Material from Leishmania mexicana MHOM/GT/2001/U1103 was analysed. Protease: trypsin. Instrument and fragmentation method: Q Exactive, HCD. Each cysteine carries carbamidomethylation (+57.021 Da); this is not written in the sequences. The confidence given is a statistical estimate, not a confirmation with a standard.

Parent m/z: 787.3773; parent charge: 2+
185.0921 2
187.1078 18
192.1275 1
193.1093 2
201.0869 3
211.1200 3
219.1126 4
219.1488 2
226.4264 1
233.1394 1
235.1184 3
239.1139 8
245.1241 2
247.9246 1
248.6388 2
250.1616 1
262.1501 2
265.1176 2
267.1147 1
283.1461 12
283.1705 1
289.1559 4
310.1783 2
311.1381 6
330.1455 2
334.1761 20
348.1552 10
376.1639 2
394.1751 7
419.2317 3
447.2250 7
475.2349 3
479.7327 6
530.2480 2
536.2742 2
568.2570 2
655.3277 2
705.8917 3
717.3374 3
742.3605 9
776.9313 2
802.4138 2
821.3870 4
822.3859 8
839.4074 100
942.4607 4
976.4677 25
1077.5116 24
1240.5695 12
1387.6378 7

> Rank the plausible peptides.
SVFYTHPSYVMSR, secure

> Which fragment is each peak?
y7 at 839.4074; y8 at 976.4677; y9 at 1077.5116; b3 at 334.1761; b2 at 187.1078; FY-28 internal at 283.1461; y10 at 1240.5695; PSY internal at 348.1552; y6 at 742.3605; y7-17 at 822.3859; TH internal at 239.1139; y11 at 1387.6378; PSYV internal at 447.2250; FY internal at 311.1381; y8-18^2+ at 479.7327; y7-18 at 821.3870; b6-18 at 717.3374; HP internal at 235.1184; TH-28 internal at 211.1200; y4-17 at 475.2349; y5 at 655.3277; YT internal at 265.1176; y2 at 262.1501; y9-18^2+ at 530.2480; PSY-18 internal at 330.1455; PS internal at 185.0921; y2-17 at 245.1241; y3-17 at 376.1639

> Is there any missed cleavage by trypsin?
It has none.